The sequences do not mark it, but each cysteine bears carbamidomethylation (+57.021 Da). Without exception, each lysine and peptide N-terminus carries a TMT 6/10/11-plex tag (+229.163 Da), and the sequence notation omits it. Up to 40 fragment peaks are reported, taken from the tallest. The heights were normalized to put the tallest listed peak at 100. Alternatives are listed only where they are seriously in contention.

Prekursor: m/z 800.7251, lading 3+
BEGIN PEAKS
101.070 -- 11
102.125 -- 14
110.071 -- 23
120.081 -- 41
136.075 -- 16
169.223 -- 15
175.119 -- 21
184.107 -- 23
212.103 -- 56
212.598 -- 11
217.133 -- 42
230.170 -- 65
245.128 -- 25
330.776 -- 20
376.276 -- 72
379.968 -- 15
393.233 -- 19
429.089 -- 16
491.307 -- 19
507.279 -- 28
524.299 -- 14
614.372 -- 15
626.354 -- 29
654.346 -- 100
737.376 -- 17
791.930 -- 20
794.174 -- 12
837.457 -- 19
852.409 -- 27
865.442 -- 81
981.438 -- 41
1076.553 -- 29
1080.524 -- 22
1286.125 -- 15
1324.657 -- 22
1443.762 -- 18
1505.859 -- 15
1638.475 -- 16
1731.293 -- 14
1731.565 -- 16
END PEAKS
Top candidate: YNFPNPNPFVEDDMDK, 0.99
PTMs: only the fixed ones
Molecular formula: C103[13C]8H160N22[15N]2O33S
Bond coverage: 11 of 15
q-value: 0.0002
Precursor neutral mass: 2399.153 Da
Labelled peaks: 120.081 -> Imm-F, 136.075 -> Imm-Y, 184.107 -> internal PN-CO, 212.103 -> internal PN, 217.133 -> internal FP-CO, 230.170 -> intact tag, 245.128 -> internal FP, 376.276 -> y1+, 393.233 -> b1+, 491.307 -> y2+, 507.279 -> b2+, 626.354 -> a3+, 654.346 -> b3+, 737.376 -> y4+, 852.409 -> y5+, 865.442 -> b5+, 981.438 -> y6+, 1076.553 -> b7+, 1080.524 -> y7+, 1324.657 -> y9+

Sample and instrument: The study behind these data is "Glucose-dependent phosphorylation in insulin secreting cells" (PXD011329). The sample is from Rattus norvegicus. Sample conditions: strain: INS-1E; material: cell lysate; medium: Krebs-Ringer bicarbonate HEPES buffer; multiplexed conditions: high glucose 16.7 mM and low glucose 2.5 mM at 5, 30 and 60 min. The protein sample was treated with trypsin for digestion. Measured on LTQ Orbitrap Elite.